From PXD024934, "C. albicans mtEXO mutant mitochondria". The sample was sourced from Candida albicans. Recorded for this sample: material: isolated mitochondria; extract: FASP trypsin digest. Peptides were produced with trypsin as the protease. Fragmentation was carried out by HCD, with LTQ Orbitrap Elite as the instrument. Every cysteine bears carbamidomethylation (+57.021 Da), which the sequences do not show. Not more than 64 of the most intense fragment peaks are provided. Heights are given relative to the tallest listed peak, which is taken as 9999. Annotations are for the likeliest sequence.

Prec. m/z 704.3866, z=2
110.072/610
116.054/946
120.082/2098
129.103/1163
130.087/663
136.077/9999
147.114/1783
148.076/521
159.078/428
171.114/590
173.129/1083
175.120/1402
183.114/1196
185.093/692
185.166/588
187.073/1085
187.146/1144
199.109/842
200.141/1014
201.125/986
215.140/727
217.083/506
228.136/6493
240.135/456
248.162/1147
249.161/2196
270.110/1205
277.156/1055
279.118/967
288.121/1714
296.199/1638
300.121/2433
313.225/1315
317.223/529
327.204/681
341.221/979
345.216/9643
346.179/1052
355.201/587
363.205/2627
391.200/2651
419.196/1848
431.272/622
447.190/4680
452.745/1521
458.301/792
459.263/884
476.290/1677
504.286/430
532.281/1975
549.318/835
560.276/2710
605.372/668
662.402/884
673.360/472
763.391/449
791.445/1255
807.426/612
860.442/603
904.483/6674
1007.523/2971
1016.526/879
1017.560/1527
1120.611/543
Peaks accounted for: immonium Y at 136.077, y3 at 345.216, y8 at 904.483, b3 at 228.136, internal PSDF at 447.190, internal PSDFI at 560.276, b4 at 391.200, a4 at 363.205, internal PSD at 300.121, internal LY-CO at 249.161, immonium F at 120.082, y1 at 147.114, a5 at 476.290, y9 at 1017.560, y8^2+ at 452.745, y1-H2O at 129.103, y2 at 248.162, internal LY at 277.156, a3 at 200.141, internal FIPT at 459.263, internal PT at 199.109, y4 at 458.301, internal PS at 185.093, y3-H2O at 327.204, y5 at 605.372, y1-NH3 at 130.087, y7 at 807.426, internal GL at 171.114, b5 at 504.286
Candidate sequences:
  GGLYLPSDFIPTK [0.99]
Modified residues: none
Elemental formula: C67H102N14O19
Bond coverage: 9 of 12
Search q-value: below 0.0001
Source protein: Ethionine resistance-conferring protein 1 (CAALFM_C703590CA, Q59R29)
Position in protein: 31-43
Species: Candida albicans